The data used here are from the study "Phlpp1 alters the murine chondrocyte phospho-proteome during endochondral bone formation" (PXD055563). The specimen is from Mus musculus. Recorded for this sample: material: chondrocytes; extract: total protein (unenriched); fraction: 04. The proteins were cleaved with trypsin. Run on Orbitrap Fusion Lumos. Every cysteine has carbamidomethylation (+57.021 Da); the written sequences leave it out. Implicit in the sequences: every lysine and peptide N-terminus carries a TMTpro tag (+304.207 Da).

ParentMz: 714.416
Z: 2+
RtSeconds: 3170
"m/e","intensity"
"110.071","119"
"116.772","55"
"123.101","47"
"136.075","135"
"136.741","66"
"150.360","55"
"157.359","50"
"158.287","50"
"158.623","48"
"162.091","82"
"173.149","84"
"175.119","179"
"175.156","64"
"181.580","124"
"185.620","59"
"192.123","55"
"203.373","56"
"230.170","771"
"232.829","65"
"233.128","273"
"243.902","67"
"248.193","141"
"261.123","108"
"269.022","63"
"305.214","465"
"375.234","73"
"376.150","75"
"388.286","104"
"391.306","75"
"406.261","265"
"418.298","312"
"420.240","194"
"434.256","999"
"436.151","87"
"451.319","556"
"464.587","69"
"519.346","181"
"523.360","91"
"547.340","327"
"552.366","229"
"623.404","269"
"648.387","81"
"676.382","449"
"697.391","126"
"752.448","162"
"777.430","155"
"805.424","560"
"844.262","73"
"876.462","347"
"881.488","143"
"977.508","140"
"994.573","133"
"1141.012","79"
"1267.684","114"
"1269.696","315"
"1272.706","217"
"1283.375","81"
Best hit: ELEEATK - possible; else EIEEATK - possible
Peak identities for the first candidate: cleaved tag at 305.214, a1 at 406.261, b1 at 434.256, y1 at 451.319, a2 at 519.346, b2 at 547.340, y2 at 552.366, y3 at 623.404, a3 at 648.387, b3 at 676.382, y4 at 752.448, a4 at 777.430, b4 at 805.424, b5 at 876.462, y5 at 881.488, b6 at 977.508, y6 at 994.573